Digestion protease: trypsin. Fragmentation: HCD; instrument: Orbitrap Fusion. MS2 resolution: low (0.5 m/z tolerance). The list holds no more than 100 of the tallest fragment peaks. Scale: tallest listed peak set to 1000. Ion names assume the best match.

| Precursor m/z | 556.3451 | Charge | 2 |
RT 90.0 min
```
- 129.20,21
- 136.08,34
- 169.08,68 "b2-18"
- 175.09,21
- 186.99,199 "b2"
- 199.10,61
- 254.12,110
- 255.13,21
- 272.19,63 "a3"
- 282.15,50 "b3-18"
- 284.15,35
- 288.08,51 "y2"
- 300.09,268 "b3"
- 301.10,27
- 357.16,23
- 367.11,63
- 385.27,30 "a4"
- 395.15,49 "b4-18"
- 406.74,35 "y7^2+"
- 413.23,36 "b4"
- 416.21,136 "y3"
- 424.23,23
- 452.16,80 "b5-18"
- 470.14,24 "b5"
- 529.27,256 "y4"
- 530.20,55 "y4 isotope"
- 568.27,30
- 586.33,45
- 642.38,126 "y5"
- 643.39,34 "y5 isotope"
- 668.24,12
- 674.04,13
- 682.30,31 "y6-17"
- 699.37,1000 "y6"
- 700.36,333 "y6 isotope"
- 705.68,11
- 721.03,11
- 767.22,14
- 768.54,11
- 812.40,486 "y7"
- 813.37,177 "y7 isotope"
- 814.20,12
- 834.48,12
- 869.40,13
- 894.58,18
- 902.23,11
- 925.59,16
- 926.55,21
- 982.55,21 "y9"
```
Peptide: EGIIGLLQRL
Assignment confidence: 99%
PTMs: none | Theoretical neutral mass: 1110.6761 Da | Error: -0.4 ppm | Share of listed intensity explained: 84% | Residues whose order the peaks leave open: R9-L10